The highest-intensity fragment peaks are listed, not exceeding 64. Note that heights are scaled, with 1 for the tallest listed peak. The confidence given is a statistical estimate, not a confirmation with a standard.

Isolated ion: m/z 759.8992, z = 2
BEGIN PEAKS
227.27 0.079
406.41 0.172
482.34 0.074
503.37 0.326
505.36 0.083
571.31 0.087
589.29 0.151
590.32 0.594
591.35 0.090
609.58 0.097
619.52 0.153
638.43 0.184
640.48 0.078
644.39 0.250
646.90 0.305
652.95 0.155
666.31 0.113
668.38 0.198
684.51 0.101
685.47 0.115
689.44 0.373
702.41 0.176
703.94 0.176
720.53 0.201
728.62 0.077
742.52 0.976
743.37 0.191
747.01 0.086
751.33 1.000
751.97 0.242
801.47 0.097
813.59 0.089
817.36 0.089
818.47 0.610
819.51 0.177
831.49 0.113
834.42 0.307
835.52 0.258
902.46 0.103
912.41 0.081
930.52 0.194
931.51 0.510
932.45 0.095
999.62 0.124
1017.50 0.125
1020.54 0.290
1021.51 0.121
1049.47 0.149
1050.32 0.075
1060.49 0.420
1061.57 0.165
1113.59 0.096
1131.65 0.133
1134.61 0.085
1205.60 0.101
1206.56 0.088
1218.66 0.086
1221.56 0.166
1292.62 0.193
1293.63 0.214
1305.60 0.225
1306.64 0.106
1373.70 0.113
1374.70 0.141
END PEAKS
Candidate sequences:
#1 ILASNWNTNVTSAK (confidence 99%)
Calculated mass: 1517.7838 Da; Mass error: +0.0 ppm; Intensity explained: 30%; Bond coverage: 9 of 13; Residues the ladder does not order: T11-K14
Fragment matches: b2 at 227.27 | y4 at 406.41 | b5-17 at 482.34 | y5 at 505.36 | y6 at 619.52 | y12^2 at 646.90 | b6-17 at 668.38 | b6 at 685.47 | y7-18 at 702.41 | y7 at 720.53 | parent-18^2 at 751.33 | y8-17 at 817.36 | y8 at 834.42 | y9 at 1020.54 | y9 iso1 at 1021.51 | b10 at 1113.59 | y10 at 1134.61 | y11 at 1221.56 | y12 at 1292.62

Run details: Species listed for the study: Bathymodiolus thermophilus and Bathymodiolus azoricus. Experimental condition: material: gill tissue. Proteins were subjected to digestion with trypsin. Fragments were measured at unit resolution, so match them within 0.5 m/z.